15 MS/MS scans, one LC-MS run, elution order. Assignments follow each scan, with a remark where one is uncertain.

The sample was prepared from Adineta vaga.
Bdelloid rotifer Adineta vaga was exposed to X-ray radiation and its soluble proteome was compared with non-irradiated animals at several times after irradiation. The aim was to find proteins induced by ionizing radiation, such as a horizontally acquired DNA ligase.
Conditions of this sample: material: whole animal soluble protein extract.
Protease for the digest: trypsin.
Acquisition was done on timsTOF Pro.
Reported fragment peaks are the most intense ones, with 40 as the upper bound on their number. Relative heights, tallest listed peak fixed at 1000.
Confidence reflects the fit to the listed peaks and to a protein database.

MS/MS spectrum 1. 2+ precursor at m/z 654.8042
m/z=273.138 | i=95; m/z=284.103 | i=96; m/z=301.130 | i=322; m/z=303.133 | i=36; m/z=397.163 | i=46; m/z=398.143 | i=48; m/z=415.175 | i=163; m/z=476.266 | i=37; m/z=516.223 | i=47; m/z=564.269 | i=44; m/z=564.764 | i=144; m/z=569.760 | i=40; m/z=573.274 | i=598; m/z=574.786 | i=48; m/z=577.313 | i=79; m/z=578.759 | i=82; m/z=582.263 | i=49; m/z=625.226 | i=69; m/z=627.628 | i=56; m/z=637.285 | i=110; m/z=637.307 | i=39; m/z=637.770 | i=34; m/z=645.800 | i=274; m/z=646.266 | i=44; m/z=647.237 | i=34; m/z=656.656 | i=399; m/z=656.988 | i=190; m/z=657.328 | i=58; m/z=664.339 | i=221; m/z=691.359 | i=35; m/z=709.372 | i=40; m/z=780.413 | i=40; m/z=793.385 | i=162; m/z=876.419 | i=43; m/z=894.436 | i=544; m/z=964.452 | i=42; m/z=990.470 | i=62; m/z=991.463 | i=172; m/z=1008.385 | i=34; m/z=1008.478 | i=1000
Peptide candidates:
- YHNTESTMAVR, 99%
PTMs: none
Protein: Hexosyltransferase (EDS130_LOCUS1459, A0A813NIZ5)
Fragment matches:
mz,ion
1008.478,y9
573.274,y10^2+
894.436,y8
301.130,b2
645.800,prec-H2O^2+
664.339,y6
991.463,y9-NH3
415.175,b3
793.385,y7
564.764,y10-NH3^2+
273.138,a2
577.313,y5
990.470,y9-H2O
398.143,b3-NH3
516.223,b4
397.163,b3-H2O
564.269,y10-H2O^2+
876.419,y8-H2O
476.266,y4

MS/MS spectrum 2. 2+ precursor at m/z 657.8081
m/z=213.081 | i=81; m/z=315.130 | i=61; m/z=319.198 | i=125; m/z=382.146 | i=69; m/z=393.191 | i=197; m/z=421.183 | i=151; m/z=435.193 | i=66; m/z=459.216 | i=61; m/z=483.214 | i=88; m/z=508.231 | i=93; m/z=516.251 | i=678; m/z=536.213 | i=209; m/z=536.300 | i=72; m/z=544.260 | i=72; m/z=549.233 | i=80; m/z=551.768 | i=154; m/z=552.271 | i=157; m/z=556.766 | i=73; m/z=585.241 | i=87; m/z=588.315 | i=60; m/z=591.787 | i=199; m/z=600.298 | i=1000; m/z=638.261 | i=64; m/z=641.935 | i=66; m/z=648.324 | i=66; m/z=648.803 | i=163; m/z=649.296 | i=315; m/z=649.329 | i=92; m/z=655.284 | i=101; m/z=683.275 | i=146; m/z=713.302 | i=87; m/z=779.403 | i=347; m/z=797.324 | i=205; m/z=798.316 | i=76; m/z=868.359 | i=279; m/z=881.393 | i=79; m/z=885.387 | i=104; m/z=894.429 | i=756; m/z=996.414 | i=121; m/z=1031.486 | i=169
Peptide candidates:
- DPAHDFNAQTAK, 99%
PTMs: none
Fragment matches:
mz,ion
600.298,y11^2+
894.429,y8
516.251,y9^2+
779.403,y7
649.296,prec-NH3^2+
868.359,b8
536.213,b5
797.324,b7
591.787,y11-NH3^2+
393.191,a4
1031.486,y9
648.803,prec-H2O^2+
552.271,y10^2+ M+1
551.768,y10^2+
421.183,b4
683.275,b6
319.198,y3
996.414,b9
655.284,a6
549.233,b10^2+

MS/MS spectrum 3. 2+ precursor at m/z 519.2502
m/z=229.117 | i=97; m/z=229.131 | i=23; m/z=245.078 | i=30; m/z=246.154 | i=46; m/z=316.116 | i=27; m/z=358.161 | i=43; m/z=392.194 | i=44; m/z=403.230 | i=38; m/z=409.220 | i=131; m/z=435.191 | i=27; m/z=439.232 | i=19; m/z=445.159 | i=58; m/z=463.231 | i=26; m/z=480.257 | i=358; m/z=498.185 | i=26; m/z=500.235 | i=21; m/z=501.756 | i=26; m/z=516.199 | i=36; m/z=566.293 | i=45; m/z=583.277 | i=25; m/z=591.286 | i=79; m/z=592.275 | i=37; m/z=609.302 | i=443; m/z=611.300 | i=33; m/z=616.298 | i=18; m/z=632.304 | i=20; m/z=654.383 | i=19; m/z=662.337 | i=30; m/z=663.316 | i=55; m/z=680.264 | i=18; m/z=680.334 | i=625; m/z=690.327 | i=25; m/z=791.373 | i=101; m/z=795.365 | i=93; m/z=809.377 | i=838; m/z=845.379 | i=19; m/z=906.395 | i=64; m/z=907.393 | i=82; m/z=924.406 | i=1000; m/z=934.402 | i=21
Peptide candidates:
- IDEAEAYAR, 99%
PTMs: none
Fragment matches:
mz,ion
924.406,y8
809.377,y7
680.334,y6
609.302,y5
480.257,y4
409.220,y3
791.373,y7-H2O
229.117,b2
591.286,y5-H2O
906.395,y8-H2O
445.159,int DEAE
663.316,y6-NH3
246.154,y2
392.194,y3-NH3
358.161,b3
592.275,y5-NH3
245.078,int DE
316.116,int DEA
435.191,int AEAY
463.231,y4-NH3
229.131,y2-NH3
845.379,b8-H2O

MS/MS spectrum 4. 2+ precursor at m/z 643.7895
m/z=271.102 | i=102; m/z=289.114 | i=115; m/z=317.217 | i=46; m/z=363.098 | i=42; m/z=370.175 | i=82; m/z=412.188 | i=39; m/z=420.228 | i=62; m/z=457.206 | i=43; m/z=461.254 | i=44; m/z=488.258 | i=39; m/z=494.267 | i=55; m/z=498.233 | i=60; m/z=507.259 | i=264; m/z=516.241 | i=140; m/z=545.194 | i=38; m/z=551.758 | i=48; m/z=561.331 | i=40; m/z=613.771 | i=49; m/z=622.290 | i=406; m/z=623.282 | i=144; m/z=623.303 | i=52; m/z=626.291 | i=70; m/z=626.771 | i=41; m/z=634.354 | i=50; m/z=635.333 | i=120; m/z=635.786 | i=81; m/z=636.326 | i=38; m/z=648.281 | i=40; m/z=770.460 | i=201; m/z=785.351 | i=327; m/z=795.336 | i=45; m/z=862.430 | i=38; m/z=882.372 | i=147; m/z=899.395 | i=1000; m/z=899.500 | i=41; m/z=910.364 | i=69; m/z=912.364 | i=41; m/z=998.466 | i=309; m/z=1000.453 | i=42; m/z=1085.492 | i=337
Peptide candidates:
- NSSVNYDSC[Carbamidomethyl]LK, 99%
PTMs: carbamidomethylation on C9
Fragment matches:
mz,ion
899.395,y7
622.290,y5
1085.492,y9
785.351,y6
998.466,y8
507.259,y4
882.372,y7-NH3
289.114,b3
271.102,b3-H2O
370.175,b4-H2O
420.228,y3
363.098,int DSC[Carbamidomethyl]
Apparently also in the isolation window: SGNKEPIVQWK/2 at m/z 643.35, with y3 461.254, b5 516.241, y6 770.460, y7 899.500

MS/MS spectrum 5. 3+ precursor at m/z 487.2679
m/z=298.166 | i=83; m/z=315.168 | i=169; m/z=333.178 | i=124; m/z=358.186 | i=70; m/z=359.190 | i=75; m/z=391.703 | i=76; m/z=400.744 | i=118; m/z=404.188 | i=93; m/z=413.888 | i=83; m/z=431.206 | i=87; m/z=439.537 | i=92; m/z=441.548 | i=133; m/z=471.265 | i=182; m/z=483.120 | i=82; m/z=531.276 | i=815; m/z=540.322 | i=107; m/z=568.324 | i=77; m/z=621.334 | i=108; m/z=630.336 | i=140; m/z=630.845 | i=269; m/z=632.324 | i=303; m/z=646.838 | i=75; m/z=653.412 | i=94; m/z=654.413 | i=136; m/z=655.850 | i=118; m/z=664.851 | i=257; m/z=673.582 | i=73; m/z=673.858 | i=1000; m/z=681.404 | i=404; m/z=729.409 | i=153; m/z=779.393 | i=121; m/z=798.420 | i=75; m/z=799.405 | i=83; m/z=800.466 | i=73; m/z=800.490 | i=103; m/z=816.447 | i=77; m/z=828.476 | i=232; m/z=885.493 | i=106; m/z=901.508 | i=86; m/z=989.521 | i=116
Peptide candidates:
- LSNRPIFTPTEGK, 99%
PTMs: none
Fragment matches:
mz,ion
673.858,y12^2+
531.276,y5
681.404,b6
632.324,y6
664.851,y12-H2O^2+
828.476,b7
471.265,b4
315.168,b3
630.336,y11^2+
333.178,y3
779.393,y7
989.521,y9
621.334,y11-H2O^2+
540.322,a5
653.412,a6
568.324,b5
358.186,int SNR

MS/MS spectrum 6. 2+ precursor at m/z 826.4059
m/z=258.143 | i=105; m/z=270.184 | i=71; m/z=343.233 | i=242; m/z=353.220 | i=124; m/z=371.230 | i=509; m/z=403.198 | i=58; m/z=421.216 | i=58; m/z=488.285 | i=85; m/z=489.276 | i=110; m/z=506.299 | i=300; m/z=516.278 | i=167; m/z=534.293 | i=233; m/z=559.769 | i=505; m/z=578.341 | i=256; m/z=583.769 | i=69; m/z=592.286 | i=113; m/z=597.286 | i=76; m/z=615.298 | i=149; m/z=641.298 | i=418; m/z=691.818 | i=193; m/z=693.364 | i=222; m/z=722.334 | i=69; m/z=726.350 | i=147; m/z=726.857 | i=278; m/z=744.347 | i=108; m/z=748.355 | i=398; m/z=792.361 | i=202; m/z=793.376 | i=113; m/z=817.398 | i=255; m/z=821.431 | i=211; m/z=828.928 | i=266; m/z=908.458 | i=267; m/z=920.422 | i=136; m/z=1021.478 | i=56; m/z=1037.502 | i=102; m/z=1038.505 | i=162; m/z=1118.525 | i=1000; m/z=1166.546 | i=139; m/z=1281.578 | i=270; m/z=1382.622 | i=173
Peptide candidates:
- SLGLYPTQAEC[Carbamidomethyl]EKR, 50%
- SLGIYPTQAEC[Carbamidomethyl]EKR, 50%
I/L variants: identical fragment masses.
Fragment matches (first sequence):
mz,ion
1118.525,y9
371.230,b4
559.769,y9^2+
641.298,y10^2+
506.299,a5
1281.578,y10
817.398,prec-H2O^2+
343.233,a4
534.293,b5
792.361,y6
516.278,b5-H2O
726.350,y12^2+
920.422,y7
353.220,b4-H2O
592.286,y4
258.143,b3
1021.478,y8

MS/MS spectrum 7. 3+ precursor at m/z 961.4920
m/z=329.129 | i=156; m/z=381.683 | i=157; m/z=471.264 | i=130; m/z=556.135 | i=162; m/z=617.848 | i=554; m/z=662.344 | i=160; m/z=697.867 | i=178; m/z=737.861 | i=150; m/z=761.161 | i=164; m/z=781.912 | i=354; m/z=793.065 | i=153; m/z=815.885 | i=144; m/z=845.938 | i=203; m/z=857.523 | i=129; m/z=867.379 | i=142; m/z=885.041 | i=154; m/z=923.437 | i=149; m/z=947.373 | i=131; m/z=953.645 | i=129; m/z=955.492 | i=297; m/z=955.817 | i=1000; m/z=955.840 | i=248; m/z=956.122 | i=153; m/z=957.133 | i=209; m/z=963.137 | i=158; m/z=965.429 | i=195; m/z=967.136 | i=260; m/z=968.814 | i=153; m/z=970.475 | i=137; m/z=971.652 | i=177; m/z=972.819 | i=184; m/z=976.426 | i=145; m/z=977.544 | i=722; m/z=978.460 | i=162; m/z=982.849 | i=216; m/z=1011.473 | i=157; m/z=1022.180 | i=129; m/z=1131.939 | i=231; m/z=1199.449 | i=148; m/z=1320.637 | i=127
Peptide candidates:
- QALTGNHGGSIGVQPAC[Carbamidomethyl]PGSHELNVILR, 60%
Fragment matches:
mz,ion
955.817,prec-NH3^3+
617.848,y11^2+
781.912,y14^2+
955.492,prec-H2O^3+
845.938,y15^2+
697.867,y12^2+
381.683,b8-NH3^2+
329.129,int PAC[Carbamidomethyl]
923.437,b10
815.885,b17-H2O^2+
471.264,b5

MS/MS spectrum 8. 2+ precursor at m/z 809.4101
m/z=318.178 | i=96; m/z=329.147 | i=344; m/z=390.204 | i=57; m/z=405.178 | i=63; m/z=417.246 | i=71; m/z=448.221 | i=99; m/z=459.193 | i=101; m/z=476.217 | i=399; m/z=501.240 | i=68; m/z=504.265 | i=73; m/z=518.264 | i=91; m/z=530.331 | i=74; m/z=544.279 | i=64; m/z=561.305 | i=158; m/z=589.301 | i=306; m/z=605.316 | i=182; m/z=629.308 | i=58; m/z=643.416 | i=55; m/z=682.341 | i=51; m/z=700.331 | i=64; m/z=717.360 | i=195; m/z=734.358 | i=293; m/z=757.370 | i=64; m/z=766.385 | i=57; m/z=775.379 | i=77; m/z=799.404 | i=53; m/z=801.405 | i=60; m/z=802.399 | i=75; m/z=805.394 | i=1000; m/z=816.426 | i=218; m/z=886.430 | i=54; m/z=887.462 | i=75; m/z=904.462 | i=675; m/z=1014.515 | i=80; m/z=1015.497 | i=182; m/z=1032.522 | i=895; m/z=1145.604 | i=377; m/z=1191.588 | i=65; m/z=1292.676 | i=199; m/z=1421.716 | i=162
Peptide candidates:
- ANAGIDC[Carbamidomethyl]C[Carbamidomethyl]IILVGNK, 90%
PTMs: carbamidomethylation on C7 and carbamidomethylation on C8
Fragment matches:
mz,ion
318.178,y3
530.331,y5
417.246,y4
1191.588,y10
643.416,y6

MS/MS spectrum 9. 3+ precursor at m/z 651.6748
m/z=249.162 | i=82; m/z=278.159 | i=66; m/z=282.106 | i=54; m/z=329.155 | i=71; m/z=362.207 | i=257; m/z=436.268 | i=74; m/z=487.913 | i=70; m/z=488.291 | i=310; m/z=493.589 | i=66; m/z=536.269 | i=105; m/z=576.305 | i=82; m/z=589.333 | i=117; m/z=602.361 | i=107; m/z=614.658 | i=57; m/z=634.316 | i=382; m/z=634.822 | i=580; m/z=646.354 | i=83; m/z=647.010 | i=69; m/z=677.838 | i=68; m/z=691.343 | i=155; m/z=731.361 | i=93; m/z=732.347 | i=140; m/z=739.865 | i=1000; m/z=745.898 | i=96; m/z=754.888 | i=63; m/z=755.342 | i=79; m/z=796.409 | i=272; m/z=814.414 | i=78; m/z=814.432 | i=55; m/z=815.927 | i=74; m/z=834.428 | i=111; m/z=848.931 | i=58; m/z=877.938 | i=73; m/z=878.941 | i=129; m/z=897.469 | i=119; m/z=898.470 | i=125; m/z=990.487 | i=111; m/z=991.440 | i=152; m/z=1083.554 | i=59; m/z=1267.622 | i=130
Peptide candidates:
- VVYLPNPSWGNHTPIMK, 99%
PTMs: none
Fragment matches:
mz,ion
739.865,y13^2+
634.822,y11^2+ M+1
634.316,y11^2+
488.291,y4
796.409,y14^2+
362.207,b3
691.343,y12^2+
1267.622,y11
898.470,y8 M+1
897.469,y8
589.333,y5
731.361,y13-NH3^2+
877.938,y15^2+
278.159,y2
1083.554,y9

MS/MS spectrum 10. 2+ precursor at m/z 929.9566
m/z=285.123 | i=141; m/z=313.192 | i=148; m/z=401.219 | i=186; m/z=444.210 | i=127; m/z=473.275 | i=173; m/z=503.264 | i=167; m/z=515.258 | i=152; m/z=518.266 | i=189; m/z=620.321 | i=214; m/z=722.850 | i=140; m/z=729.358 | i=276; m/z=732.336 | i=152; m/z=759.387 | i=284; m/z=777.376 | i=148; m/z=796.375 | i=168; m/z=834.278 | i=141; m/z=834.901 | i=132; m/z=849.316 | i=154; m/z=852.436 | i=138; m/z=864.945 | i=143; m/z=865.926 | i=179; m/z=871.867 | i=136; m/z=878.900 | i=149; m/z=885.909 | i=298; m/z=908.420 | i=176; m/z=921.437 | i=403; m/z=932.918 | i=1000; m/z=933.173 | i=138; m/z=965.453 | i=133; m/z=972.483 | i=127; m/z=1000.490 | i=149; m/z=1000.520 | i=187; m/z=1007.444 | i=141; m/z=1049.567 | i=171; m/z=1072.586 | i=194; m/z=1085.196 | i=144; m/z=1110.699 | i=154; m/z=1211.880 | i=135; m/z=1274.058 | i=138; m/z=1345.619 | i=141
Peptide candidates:
- KWAEMLEELPENDVR, 90%
PTMs: none
Fragment matches:
mz,ion
921.437,prec-NH3^2+
759.387,b6
729.358,y6
503.264,y4
515.258,b4

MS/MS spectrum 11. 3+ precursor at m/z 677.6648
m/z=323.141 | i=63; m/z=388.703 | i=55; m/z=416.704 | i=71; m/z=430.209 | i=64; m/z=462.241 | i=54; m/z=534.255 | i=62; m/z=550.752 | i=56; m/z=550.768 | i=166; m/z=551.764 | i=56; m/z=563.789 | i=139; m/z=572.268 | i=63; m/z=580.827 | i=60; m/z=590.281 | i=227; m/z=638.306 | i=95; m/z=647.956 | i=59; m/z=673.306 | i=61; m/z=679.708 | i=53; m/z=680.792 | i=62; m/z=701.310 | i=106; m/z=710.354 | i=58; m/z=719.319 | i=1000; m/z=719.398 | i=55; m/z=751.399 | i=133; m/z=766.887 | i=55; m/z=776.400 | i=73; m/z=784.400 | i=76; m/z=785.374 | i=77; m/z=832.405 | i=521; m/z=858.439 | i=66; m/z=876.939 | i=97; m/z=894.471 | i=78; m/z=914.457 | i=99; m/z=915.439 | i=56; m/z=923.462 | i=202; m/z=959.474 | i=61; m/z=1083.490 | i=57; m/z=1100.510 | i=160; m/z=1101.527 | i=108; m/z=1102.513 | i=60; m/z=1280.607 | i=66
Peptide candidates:
- NAMLAHLYADVIEEEGAGK, 99%
PTMs: none
Fragment matches:
mz,ion
719.319,y7
832.405,y8
590.281,y6
923.462,y17^2+
550.768,b10^2+
1100.510,b10
751.399,b7
701.310,y7-H2O
914.457,b8
638.306,b6
416.704,y8^2+
1280.607,y12
430.209,b4
572.268,y6-H2O
1083.490,b10-NH3
550.752,y11-NH3^2+

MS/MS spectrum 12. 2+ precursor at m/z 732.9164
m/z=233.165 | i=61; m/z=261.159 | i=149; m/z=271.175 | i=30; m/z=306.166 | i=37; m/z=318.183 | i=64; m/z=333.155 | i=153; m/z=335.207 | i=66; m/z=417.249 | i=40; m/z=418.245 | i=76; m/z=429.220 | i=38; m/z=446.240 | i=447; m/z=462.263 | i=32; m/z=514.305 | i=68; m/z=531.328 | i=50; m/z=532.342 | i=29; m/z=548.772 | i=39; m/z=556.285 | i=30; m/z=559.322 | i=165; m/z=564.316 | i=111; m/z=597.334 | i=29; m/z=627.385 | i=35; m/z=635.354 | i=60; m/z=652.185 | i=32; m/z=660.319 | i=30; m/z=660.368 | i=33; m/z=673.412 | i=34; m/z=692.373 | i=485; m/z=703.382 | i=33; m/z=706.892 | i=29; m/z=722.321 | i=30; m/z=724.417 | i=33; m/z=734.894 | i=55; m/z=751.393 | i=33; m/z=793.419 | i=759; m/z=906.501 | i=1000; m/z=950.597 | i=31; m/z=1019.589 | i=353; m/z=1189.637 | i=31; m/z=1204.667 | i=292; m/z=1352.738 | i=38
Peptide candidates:
- IFGQILTGAFLER, 99%
PTMs: none
Fragment matches:
mz,ion
906.501,y8
793.419,y7
692.373,y6
446.240,b4
1019.589,y9
1204.667,y11
559.322,b5
333.155,int FGQ
261.159,b2
564.316,y4
418.245,a4
318.183,b3
233.165,a2
635.354,y5
531.328,a5
417.249,y3
429.220,b4-NH3

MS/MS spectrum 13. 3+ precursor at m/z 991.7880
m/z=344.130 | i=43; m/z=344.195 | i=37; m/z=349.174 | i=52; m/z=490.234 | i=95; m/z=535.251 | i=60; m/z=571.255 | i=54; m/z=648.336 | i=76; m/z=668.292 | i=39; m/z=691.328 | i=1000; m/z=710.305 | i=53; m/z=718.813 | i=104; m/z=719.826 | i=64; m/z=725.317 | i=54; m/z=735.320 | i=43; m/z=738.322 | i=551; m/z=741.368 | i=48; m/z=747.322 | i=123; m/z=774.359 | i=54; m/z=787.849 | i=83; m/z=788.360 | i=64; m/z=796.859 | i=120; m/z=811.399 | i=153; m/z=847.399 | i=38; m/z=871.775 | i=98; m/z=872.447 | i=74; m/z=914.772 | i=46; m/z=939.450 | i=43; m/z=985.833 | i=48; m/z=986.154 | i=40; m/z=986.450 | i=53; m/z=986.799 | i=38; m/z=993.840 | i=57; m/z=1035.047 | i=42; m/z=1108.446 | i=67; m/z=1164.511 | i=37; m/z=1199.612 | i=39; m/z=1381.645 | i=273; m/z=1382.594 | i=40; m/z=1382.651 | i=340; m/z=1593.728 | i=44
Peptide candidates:
- TMGTLTADDTDVNTGVPMDVQYLWSDK, 60%
Fragment matches:
mz,ion
691.328,y11^2+
1382.651,y11 M+1
1381.645,y11
811.399,y6
648.336,y5
535.251,y4
571.255,int PMDVQ
349.174,y3
939.450,y7
344.130,int PMD

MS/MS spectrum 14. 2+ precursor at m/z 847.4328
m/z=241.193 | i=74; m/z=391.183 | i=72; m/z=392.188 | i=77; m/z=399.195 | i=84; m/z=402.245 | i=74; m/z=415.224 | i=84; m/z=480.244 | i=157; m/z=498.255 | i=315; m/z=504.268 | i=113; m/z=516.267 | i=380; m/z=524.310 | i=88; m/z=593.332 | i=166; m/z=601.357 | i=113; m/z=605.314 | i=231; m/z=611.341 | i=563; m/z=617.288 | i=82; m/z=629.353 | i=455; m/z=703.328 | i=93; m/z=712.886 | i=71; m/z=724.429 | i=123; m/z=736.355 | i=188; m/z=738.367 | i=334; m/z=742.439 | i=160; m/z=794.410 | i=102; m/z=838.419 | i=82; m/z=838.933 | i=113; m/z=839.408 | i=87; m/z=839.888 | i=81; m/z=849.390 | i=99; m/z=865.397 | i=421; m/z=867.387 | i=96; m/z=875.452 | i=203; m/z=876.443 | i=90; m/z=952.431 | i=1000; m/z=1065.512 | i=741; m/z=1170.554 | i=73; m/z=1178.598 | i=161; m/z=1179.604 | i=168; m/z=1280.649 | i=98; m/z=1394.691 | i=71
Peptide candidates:
- SIVDTLLSEMTLDEK, 99%
PTMs: none
Fragment matches:
mz,ion
952.431,y8
1065.512,y9
611.341,b6-H2O
629.353,b6
865.397,y7
516.267,b5
738.367,y13-H2O^2+
498.255,b5-H2O
605.314,y5
736.355,y6
1179.604,y10 M+1
1178.598,y10
742.439,b7
724.429,b7-H2O
504.268,y4
601.357,a6
415.224,b4
838.419,prec-H2O^2+
391.183,y3
1394.691,y12

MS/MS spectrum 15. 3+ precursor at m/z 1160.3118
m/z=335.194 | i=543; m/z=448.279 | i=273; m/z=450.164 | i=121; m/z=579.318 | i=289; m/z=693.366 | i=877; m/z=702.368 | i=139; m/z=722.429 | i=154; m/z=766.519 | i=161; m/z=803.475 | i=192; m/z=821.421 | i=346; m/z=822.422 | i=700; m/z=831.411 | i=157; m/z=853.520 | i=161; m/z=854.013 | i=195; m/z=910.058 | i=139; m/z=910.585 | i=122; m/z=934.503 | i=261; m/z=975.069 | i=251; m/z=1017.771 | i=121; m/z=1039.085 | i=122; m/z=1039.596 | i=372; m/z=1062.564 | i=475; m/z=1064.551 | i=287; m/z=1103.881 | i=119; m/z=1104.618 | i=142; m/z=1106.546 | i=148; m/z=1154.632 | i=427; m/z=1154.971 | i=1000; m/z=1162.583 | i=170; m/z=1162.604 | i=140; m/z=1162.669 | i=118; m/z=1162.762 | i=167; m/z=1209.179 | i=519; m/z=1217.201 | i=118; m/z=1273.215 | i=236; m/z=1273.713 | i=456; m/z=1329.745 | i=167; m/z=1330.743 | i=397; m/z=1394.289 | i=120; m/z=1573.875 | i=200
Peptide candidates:
- TKLPLIVVQEELIEVLEENQVQLQNMLTSK, 90%
PTMs: none
Fragment matches:
mz,ion
1154.971,prec-NH3^3+ M+1
693.366,y6
335.194,y3
1209.179,b21^2+
1062.564,y9
1273.713,b22^2+ M+1
1154.632,prec-NH3^3+
821.421,y7
579.318,y5
448.279,y4
934.503,y8
1273.215,b22^2+
803.475,b14^2+
1329.745,b23^2+
831.411,y14^2+
702.368,y12^2+